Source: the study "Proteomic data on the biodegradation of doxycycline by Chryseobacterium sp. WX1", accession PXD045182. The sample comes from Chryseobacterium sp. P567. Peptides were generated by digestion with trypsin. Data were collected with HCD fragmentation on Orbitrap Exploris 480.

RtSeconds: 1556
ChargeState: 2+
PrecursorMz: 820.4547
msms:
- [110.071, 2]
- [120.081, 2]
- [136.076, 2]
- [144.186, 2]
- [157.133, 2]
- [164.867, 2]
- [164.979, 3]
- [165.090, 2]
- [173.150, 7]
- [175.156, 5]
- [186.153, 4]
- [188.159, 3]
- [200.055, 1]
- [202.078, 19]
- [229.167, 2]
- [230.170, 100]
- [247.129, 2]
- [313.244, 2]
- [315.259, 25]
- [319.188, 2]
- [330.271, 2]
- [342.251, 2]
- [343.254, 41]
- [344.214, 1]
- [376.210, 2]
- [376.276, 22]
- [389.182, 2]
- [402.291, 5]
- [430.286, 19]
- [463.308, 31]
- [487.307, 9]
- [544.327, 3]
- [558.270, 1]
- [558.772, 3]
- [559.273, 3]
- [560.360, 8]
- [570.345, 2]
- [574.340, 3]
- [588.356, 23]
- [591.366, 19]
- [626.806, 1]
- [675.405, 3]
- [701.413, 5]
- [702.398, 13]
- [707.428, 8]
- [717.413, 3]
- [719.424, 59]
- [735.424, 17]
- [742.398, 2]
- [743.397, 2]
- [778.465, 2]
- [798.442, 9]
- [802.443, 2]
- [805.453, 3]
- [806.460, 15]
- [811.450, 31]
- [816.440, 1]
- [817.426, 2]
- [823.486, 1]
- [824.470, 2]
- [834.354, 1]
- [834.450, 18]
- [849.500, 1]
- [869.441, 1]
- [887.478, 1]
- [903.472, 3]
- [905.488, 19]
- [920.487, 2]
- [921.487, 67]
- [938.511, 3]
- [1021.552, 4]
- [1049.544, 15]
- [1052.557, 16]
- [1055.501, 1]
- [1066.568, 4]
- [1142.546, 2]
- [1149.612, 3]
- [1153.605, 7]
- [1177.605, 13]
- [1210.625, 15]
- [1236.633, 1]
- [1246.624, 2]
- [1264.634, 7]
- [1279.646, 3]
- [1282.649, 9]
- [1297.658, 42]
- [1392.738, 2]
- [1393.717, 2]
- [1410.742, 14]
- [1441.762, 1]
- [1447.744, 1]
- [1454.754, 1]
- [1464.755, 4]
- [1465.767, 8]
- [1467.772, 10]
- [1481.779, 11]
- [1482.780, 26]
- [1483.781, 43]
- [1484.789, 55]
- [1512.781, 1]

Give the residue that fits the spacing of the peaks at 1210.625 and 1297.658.
It works out to 87.033, which fits serine (S) (residue mass 87.032).

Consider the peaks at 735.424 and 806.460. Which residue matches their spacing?
The separation is 71.036, consistent with alanine (A) at residue mass 71.037.

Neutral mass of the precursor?
1638.895 Da, obtained as 2 × (m/z − 1.00728).

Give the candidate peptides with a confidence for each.
[+229.1629]-LSGTFADQQSK[+229.1629]
P(correct): 99%
Other contenders: none found

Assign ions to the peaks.
m/z 120.08: imm(F)
m/z 230.17: tag ion
m/z 315.26: a1
m/z 343.25: b1
m/z 376.28: y1
m/z 402.29: a2
m/z 430.29: b2
m/z 463.31: y2
m/z 487.31: b3
m/z 560.36: a4
m/z 570.35: b4-H2O
m/z 574.34: y3-NH3
m/z 588.36: b4
m/z 591.37: y3
m/z 701.41: y4-H2O
m/z 702.40: y4-NH3
m/z 707.43: a5
m/z 717.41: b5-H2O
m/z 719.42: y4
m/z 735.42: b5
m/z 778.47: a6
m/z 806.46: b6
m/z 811.45: prec-H2O²⁺
m/z 816.44: y5-H2O
m/z 817.43: y5-NH3
m/z 834.45: y5
m/z 887.48: y6-H2O
m/z 903.47: b7-H2O
m/z 905.49: y6
m/z 921.49: b7
m/z 1021.55: a8
m/z 1049.54: b8
m/z 1052.56: y7
m/z 1149.61: a9
m/z 1153.61: y8
m/z 1177.61: b9
m/z 1210.63: y9
m/z 1246.62: b10-H2O
m/z 1264.63: b10
m/z 1279.65: y10-H2O
m/z 1297.66: y10

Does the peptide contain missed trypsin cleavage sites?
None were missed.

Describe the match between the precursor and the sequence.
Error -2.1 ppm vs. calculated m/z 820.4564.

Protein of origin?
BON domain-containing protein (EU348_04810, A0A411DJK4, Chryseobacterium indologenes), residues 55 to 65 (shared; other genes: 1).